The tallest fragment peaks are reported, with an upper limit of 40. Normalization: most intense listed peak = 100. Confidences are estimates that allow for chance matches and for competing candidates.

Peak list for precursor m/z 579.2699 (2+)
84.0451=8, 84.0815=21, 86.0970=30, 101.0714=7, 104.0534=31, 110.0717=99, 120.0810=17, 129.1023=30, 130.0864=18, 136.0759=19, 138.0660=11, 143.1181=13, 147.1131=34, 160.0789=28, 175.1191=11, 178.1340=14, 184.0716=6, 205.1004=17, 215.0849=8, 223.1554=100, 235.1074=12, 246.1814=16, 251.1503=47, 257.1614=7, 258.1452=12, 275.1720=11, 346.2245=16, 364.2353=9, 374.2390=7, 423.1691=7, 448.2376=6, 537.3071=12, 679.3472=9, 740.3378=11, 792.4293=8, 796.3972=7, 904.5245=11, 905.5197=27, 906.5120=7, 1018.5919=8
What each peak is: y1 at 147.11 | y2 at 275.17 | y3 at 374.24 | y4 at 537.31 | y6 at 796.40 | y1-H2O at 129.10 | y1-NH3 at 130.09 | y2-H2O at 257.16 | y2-NH3 at 258.15 | b2-H2O at 215.08 | a2 at 205.10 | C(cam)VY internal at 423.17 | imm(E-H2O) at 84.05 | imm(K-NH3) at 84.08 | imm(Q) at 101.07 | imm(M) at 104.05 | imm(Y) at 136.08
Peptide: MTEC(cam)VYVQK (99%)
Modifications: carbamidomethylation on C4; Matched intensity: 33%; Cleavages seen: 5 of 8; Stretches of unproven order: M1-E3, C4-V5

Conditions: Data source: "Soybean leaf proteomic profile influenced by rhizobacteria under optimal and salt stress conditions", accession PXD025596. The sample was sourced from Glycine max. Sample details: material: leaf; setting: growth chamber, vermiculite; time: 28 days after planting. Protease for the digest: trypsin. Instrument | Q Exactive HF.